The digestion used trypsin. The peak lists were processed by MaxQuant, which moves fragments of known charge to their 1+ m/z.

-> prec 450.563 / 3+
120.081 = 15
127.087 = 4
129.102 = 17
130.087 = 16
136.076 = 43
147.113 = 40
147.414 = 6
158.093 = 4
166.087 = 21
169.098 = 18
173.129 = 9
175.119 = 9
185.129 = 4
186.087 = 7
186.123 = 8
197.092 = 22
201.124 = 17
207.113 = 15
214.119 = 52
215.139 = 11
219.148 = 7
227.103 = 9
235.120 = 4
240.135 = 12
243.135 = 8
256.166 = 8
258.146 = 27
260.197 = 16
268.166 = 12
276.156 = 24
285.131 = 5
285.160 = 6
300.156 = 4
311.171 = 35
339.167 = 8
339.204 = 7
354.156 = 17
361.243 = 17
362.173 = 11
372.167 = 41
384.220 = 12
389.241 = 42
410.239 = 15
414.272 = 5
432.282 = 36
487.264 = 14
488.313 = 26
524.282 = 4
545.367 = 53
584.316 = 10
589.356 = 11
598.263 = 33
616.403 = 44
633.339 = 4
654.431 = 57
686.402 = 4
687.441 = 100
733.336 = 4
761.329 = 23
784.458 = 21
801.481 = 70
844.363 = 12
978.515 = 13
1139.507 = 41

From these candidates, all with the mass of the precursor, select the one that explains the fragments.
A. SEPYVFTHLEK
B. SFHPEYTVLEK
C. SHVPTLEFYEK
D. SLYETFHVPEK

Option B.

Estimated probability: 0.99
Assigned peaks:
Imm-F	120.081
y1-H2O	129.102
y1-NH3	130.087
Imm-Y	136.076
y1	147.113
a2	207.113
y2-H2O	258.146
y2	276.156
b3-H2O	354.156
b3	372.167
y3	389.241
y4	488.313
y5	589.356
b5	598.263
a6	733.336
b6	761.329
b7-H2O	844.363
y8	978.515